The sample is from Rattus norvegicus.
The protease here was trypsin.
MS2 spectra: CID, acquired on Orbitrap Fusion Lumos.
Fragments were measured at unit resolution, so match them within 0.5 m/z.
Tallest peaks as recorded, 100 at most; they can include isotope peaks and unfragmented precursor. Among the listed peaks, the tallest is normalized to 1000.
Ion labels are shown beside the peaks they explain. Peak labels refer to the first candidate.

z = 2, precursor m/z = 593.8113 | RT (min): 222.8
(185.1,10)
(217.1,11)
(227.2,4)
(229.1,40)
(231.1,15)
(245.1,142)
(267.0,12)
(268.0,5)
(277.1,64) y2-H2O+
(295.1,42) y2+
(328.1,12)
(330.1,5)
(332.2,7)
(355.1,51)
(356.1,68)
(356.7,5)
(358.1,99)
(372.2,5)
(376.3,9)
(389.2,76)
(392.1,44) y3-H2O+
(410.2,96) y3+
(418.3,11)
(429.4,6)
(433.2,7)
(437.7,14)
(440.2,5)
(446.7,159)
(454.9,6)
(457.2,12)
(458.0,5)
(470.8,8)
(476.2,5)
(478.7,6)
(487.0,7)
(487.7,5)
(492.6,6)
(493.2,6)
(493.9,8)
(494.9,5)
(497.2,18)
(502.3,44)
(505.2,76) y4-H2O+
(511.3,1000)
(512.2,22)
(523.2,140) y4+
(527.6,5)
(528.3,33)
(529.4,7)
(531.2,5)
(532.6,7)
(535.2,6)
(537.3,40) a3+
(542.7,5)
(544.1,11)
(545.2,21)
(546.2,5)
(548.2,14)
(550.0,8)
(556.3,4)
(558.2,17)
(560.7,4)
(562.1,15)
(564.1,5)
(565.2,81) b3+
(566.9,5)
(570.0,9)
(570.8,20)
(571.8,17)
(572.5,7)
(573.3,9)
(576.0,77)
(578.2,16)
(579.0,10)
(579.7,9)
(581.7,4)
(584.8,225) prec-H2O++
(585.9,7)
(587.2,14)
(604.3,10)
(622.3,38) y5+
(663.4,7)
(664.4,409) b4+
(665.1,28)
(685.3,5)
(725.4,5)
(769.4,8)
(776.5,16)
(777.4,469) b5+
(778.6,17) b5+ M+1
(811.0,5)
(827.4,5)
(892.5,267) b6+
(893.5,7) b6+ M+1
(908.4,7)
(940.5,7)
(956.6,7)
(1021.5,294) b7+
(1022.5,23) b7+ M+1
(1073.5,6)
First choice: (+229.16)-STFVLDEF, secure
Modifications: a TMT 6/10/11-plex tag on the N-terminus; Monoisotopic mass: 1185.6120 Da; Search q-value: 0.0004; Neutral mass: 1185.608 Da; Peptide ends: one end was not made by the enzyme; Order not fixed by the main ion series: S1-F3